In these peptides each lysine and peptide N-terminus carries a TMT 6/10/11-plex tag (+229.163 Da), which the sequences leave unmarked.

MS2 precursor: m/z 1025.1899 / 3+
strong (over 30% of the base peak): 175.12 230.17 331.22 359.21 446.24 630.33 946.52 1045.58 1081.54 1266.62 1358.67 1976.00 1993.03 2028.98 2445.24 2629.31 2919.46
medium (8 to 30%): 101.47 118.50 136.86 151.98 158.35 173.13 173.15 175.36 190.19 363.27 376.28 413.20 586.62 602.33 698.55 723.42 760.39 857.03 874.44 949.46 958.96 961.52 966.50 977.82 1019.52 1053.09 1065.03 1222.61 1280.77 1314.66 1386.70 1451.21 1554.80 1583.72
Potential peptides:
1) ESPSPPAADQGPRPAPEDVPFTQGLQR 90%
Mods: only the fixed ones
Monoisotopic mass: 3072.5468 Da
Precursor error: +0.4 ppm
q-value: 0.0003
Fragment matches:
b18: 2028.98
b2: 446.24
y9: 1045.58
y18: 1993.03
cleaved tag: 230.17
b1: 359.21
b4: 630.33
y18-NH3: 1976.00
a1: 331.22
y8: 946.52
y1: 175.12
b9: 1081.54
b11: 1266.62
y14: 1554.80
a4: 602.33
y23(2+): 1222.61
prec-NH3(3+): 1019.52
y12: 1386.70
b13(2+): 760.39
y25(2+): 1314.66
b8: 966.50

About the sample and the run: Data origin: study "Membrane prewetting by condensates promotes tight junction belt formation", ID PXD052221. The origin of the sample is Canis lupus familiaris. The protease here was trypsin. MS/MS acquired on Orbitrap Fusion Lumos.